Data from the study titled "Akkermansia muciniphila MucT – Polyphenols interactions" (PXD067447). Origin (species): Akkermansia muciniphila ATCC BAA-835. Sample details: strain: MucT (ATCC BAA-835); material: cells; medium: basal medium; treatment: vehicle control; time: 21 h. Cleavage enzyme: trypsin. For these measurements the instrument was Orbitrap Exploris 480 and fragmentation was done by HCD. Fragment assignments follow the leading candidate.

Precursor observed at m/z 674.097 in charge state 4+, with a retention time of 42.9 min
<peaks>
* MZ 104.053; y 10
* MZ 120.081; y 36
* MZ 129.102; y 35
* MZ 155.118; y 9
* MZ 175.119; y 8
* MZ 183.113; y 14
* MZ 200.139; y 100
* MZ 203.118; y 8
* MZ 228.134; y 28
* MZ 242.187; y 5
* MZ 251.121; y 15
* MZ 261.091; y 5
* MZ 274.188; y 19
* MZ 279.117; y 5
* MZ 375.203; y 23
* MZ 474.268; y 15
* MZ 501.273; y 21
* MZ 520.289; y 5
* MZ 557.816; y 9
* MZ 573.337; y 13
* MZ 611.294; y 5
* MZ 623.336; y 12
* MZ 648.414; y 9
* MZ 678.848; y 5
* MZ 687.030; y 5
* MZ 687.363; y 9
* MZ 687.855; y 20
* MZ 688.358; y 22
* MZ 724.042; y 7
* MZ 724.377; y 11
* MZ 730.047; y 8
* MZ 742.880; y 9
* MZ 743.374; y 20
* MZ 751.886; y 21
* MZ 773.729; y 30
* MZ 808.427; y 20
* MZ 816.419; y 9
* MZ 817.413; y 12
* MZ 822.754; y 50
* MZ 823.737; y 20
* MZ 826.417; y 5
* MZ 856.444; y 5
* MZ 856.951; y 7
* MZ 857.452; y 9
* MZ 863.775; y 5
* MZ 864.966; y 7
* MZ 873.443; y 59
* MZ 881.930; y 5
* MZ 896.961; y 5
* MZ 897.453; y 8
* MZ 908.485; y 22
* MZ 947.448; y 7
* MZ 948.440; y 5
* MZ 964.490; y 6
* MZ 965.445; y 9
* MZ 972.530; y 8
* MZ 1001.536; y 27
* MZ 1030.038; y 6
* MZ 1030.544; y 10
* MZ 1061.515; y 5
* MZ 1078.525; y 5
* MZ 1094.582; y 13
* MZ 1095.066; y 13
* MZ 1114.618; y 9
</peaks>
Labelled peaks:
m/z 104.05: immonium M
m/z 120.08: immonium F
m/z 175.12: y1
m/z 200.14: a2
m/z 228.13: b2
m/z 242.19: internal IK
m/z 251.12: internal FM-28
m/z 261.09: internal ME
m/z 274.19: y2
m/z 279.12: internal FM
m/z 375.20: b3
m/z 474.27: y4
m/z 501.27: y9^2
m/z 557.82: y10^2
m/z 573.34: y5
m/z 623.34: y11^2
m/z 678.85: y12-18^2
m/z 687.03: y18^3
m/z 687.36: y18^3 iso1
m/z 687.86: y12^2
m/z 688.36: y6
m/z 730.05: y19^3
m/z 742.88: y13-18^2
m/z 743.37: y13-17^2
m/z 751.89: y13^2
m/z 773.73: y20^3
m/z 808.43: y14^2
m/z 816.42: y7
m/z 822.75: y21^3
m/z 864.97: y15^2
m/z 873.44: y8
m/z 908.49: y16^2
m/z 965.45: b8
m/z 972.53: y17^2
m/z 1001.54: y9
m/z 1030.04: y18^2
m/z 1030.54: y18^2 iso1
m/z 1078.53: b9
m/z 1114.62: y10
Best hit: NLFMEDKSIIQEMIKGQDVAEVR (0.99)
Molecular formula: C116H193N31O38S2
Intensity explained: 75%
Backbone bonds with an ion: 20 of 22
Neutral mass: 2692.359 Da
Order not shown by the fragments: N1-L2, A20-E21